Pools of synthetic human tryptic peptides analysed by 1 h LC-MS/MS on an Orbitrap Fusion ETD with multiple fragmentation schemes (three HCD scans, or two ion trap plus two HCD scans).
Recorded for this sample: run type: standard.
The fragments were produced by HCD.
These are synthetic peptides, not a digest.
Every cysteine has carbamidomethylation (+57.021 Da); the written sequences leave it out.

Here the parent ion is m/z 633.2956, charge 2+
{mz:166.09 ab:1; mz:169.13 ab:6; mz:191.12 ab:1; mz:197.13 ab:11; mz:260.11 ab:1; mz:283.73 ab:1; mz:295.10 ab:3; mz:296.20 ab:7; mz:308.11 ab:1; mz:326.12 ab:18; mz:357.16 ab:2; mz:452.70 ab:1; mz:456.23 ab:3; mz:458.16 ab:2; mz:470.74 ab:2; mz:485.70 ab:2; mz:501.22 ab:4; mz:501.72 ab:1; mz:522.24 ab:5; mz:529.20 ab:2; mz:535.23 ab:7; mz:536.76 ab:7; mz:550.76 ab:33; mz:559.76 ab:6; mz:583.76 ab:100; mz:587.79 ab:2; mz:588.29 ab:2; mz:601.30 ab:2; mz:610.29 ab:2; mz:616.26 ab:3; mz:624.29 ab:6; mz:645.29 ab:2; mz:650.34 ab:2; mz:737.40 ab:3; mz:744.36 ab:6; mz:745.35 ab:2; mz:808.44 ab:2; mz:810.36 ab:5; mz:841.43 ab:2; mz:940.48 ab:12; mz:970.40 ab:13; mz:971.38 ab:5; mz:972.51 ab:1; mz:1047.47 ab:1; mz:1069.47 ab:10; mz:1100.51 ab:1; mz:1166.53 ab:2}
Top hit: VPVCCKPVCF, 0.99
Mods: only the fixed ones; Elemental formula: C55H88N14O14S3; Mass error: -0.0 ppm; Matched intensity: 82%; Cleavages seen: 8 of 9; Order taken from the database: P7-V8
Labelled peaks: y(9)²⁺ at 583.76, b(9)²⁺ at 550.76, y(2) at 326.12, y(7) at 970.40, b(8) at 940.48, b(2) at 197.13, y(8) at 1069.47, b(3) at 296.20, y(8)²⁺ at 535.23, p-H2O²⁺ at 624.29, a(2) at 169.13, b(6) at 744.36, y(4) at 522.24, y(6) at 810.36, b(4) at 456.23, b(5) at 616.26, y(5) at 650.34, y(7)²⁺ at 485.70, b(8)²⁺ at 470.74, internal PVCCK at 645.29, y(2)-H2O at 308.11, internal VC at 260.11, b(9) at 1100.51, y(1) at 166.09